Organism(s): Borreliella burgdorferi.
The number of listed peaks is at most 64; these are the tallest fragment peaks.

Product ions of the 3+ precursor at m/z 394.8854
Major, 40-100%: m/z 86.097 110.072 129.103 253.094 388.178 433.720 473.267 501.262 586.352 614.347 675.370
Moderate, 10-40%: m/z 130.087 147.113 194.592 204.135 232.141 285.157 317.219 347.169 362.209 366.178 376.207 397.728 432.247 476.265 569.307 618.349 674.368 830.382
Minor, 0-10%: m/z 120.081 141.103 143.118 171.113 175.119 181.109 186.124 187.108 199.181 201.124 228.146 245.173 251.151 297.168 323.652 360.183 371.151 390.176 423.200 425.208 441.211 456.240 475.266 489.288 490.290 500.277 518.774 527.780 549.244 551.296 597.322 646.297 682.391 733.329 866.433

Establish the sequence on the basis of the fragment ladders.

Since the precursor at m/z 394.8854 has charge 3+, its neutral mass is 1181.634 Da.

y series, C-terminal end first, starting from the mass of water plus a proton (19.018):
y1 147.113: +128.095 = K
y2 204.135: +57.022 = G
y3 317.219: +113.084 = L/I
y4 432.247: +115.028 = D
y5 569.307: +137.060 = H
y6 682.391: +113.084 = L/I
Subtracting the last y ion from MH+: 500.25 = a gap that this step does not resolve

b fragments, read from the N-terminus, starting with one proton (1.007):
b2 228.146: +227.139 = a gap, perhaps A + R, or L/I + N, or Q + V
b3 388.178: +160.032 = C(+57.02)
b4 501.262: +113.084 = L/I
b5 614.347: +113.085 = L/I
b7 866.433: +252.086 = a gap, perhaps D + H
Mass difference, last b ion to MH+ minus H2O: 298.20 = a gap that this step does not resolve

Sequence with mass gaps: {227.139}C[Carbamidomethyl]LLHDLGK. L = Leu or Ile.

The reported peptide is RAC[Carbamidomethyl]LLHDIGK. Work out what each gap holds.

227.139: RA, 227.138 by calculation
The whole peptide comes to 1181.634 Da, against 1181.634 measured.

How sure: confident, 99%
What each peak is: 147.113 y1 +K; 204.135 y2 +G; 317.219 y3 +I; 432.247 y4 +D; 569.307 y5 +H; 285.157 y5 2+; 682.391 y6 +L; 228.146 b2 +RA; 388.178 b3 +C[Carbamidomethyl]; 194.592 b3 2+; 501.262 b4 +L; 614.347 b5 +L; 376.207 b6 2+ +H; 866.433 b7 +D; 433.720 b7 2+; 518.774 b9 2+ +IG; 129.103 y1-H2O; 130.087 y1-NH3; 186.124 y2-H2O; 187.108 y2-NH3; 551.296 y5-H2O; 371.151 b3-NH3; 597.322 b5-NH3; 425.208 b7-NH3 2+; 360.183 a3; 473.267 a4; 586.352 a5; 143.118 int(IG-CO); 171.113 int(IG); 251.151 int(LH); 253.094 int(HD); 366.178 int(LHD); 423.200 int(HDIG); 86.097 immonium L/I; 110.072 immonium H